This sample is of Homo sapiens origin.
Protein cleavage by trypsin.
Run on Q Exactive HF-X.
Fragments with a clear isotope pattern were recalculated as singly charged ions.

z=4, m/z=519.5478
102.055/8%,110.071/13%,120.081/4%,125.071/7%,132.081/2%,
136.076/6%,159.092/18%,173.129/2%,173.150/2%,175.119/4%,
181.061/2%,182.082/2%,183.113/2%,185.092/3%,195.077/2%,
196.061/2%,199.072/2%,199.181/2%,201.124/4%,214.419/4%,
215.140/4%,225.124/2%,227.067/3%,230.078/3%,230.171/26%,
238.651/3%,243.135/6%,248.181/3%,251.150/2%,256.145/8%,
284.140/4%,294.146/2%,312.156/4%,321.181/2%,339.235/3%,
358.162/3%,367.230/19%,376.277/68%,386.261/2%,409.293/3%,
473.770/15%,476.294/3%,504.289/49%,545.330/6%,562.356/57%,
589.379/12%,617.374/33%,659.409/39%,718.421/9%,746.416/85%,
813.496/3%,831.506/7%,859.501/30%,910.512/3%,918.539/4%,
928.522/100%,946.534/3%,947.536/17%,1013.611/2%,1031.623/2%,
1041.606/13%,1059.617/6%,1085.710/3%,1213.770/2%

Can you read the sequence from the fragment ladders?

For precursor m/z 519.5478 and charge 4+: neutral mass 2074.162 Da.

Beginning at water plus a proton (19.018), read the y ions from the C-terminus:
y1 376.277: +357.259 = K(+229.16)
y2 562.356: +186.079 = W
y3 659.409: +97.053 = P
Mass difference, last y ion to MH+: 1415.76 = a gap that this step does not resolve

b ions in order from the N-terminus, measured from a proton (1.007):
b1 367.230: +366.223 = H with the terminal +229.16
b2 504.289: +137.059 = H
b3 617.374: +113.085 = L/I
b4 746.416: +129.042 = E
b5 859.501: +113.085 = L/I
b6 946.534: +87.033 = S
b7 1059.617: +113.083 = L/I

Between the cleavages of b 1059.617 and y 659.409, by the precursor mass: 357.15 = a gap that this step does not resolve

Result: (tmt)-HHLELSL<357.15>PWK(tmt), incomplete where a mass is shown. L = Leu or Ile.

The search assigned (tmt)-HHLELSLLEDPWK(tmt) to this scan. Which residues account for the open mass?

357.15 = LED (calculated 357.154)
Calculated mass 2074.162 Da; observed 2074.162 Da.

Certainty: 99%
Assigned peaks: E immonium 102.055, H immonium 110.071, W immonium 159.092, int(LS-CO) 173.129, int(LS-H2O) 183.113, int(LS) 201.124, int(LE-CO) 215.140, int(LE-H2O) 225.124, whole tag 230.171, int(LE) 243.135, int(HL) 251.150, int(PW-CO) 256.145, int(PW) 284.140, a1 339.235, int(LED) 358.162, b1 367.230, y1 376.277, b6²⁺ 473.770, a2 476.294, b2 504.289, y2-NH3 545.330, y2 562.356, a3 589.379, b3 617.374, y3 659.409, a4 718.421, b4 746.416, a5 831.506, b5 859.501, a6 918.539, b6-H2O 928.522, b6 946.534, a7 1031.623, b7-H2O 1041.606, b7 1059.617